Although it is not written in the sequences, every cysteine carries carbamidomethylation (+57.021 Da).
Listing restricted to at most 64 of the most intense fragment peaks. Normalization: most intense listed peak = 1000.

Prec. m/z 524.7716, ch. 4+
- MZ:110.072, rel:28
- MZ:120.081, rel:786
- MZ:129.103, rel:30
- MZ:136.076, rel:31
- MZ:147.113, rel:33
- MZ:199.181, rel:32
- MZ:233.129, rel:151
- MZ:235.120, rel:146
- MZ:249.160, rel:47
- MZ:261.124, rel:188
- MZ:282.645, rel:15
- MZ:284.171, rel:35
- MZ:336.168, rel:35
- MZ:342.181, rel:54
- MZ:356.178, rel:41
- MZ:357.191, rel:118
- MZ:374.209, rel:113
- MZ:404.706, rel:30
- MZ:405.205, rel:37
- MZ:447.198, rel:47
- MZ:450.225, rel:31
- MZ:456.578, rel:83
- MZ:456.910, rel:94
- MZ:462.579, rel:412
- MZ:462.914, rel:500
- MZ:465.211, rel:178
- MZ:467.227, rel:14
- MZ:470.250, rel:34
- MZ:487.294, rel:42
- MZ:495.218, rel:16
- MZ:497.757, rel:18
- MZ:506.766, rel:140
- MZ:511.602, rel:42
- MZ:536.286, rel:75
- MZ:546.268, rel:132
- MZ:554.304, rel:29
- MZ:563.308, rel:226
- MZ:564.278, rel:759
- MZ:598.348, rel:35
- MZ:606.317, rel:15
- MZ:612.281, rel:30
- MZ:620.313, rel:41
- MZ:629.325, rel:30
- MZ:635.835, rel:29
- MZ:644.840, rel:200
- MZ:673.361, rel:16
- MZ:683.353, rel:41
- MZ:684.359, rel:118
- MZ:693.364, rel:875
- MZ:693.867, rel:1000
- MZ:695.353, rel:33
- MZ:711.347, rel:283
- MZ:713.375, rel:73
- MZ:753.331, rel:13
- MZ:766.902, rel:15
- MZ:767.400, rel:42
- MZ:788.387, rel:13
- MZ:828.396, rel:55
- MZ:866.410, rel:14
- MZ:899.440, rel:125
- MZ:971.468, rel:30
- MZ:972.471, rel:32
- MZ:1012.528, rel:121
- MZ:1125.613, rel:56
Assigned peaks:
y11++ isotope 693.867
y11++ 693.364
immonium F 120.081
b5 564.278
y11+++ isotope 462.914
y11+++ 462.579
b6 711.347
y9++ 563.308
y10++ 644.840
internal PY 261.124
b4 465.211
internal PY-CO 233.129
b2 235.120
y8++ 506.766
b5-H2O 546.268
y7 899.440
y8 1012.528
y11-H2O++ 684.359
y5++ 357.191
internal PYI 374.209
a5 536.286
y5 713.375
y9 1125.613
y6 828.396
b4-H2O 447.198
internal PYIL 487.294
y12+++ 511.602
b12-H2O++ 683.353
b6++ 356.178
y4 598.348
b3 336.168
y2 284.171
y3 470.250
y1 147.113
b8 isotope 972.471
y7++ 450.225
immonium Y 136.076
b8 971.468
y1-H2O 129.103
b7++ 404.706
y9-H2O++ 554.304
y10-H2O++ 635.835
immonium H 110.072
y8-H2O++ 497.757
internal PYILAD 673.361
b5++ 282.645
y12++ 766.902
internal HTEV 467.227
Candidate peptides:
* PHTEVFPYILADDKWHK (99%)
Chemical formula: C100H142N24O26
Calculated mass: 2095.0527 Da
Intensity explained: 93%
Source protein: Protein kinase C-binding protein NELL2 (NELL2, Q99435)
Residues: 136-152
Species: Homo sapiens
Observed mass: 2095.057 Da
Order not shown by the fragments: P1-H2

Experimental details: Sampled organism(s): Homo sapiens. Protein digestion was performed with trypsin. Fragment ions were generated by HCD.